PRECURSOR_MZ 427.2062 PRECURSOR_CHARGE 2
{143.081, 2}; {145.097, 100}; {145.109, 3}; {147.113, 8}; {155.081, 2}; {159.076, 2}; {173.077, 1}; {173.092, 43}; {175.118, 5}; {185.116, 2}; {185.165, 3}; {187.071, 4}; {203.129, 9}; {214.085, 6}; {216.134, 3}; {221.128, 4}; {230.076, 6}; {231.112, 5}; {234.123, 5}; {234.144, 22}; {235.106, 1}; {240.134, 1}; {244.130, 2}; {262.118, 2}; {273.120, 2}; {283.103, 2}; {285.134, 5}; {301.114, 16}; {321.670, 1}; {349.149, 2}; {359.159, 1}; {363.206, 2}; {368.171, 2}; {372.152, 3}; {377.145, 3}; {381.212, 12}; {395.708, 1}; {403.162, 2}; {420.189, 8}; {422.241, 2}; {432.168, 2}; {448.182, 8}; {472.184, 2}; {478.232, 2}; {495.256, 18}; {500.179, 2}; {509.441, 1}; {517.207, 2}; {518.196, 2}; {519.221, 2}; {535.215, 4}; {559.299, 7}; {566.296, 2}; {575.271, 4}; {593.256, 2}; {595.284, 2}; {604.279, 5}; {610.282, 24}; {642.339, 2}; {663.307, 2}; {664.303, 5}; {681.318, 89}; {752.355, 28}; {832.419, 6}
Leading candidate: TAAN(+0.98)NFSK (98%)
Elemental formula: C36H56N10O14
Theoretical neutral mass: 852.3977 Da
Share of listed intensity explained: 79%
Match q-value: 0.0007
Protein: Elongation factor G 2 (fusA2, Q6MP77)
Protein positions: 418-425
Taxon: Bdellovibrio bacteriovorus
Precursor neutral mass: 852.398 Da
Residues whose order the peaks leave open: none
Ions assigned: y1 +K (147.113); y2 +S (234.144); y3 +F (381.212); y4 +N (495.256); y5 +N(+0.98) (610.282); y6 +A (681.318); y7 +A (752.355); b2 +TA (173.092); b3 +A (244.130); b4 +N(+0.98) (359.159); y3-H2O (363.206); y4-NH3 (478.232); y5-NH3 (593.256); y6-H2O (663.307); y7-NH3(2+) (368.171); b2-H2O (155.081); a2 (145.097); a3 (216.134); int(AA) (143.081); int(AN(+0.98)-CO) (159.076); int(AN(+0.98)) (187.071); int(N(+0.98)N) (230.076); int(NF-CO) (234.123); int(FS) (235.106); int(NF) (262.118); int(AN(+0.98)N) (301.114); int(NFS) (349.149); int(AAN(+0.98)N) (372.152); int(N(+0.98)NF) (377.145); int(AN(+0.98)NF) (448.182)

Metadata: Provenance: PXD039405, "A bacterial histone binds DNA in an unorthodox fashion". Recorded for this sample: organism: Bdellovibrio bacteriovorus; material: cells; extract: whole cell extract; method: Q Exactive, HCD, 120 min gradient. Proteins were digested with trypsin. The fragmentation method was HCD.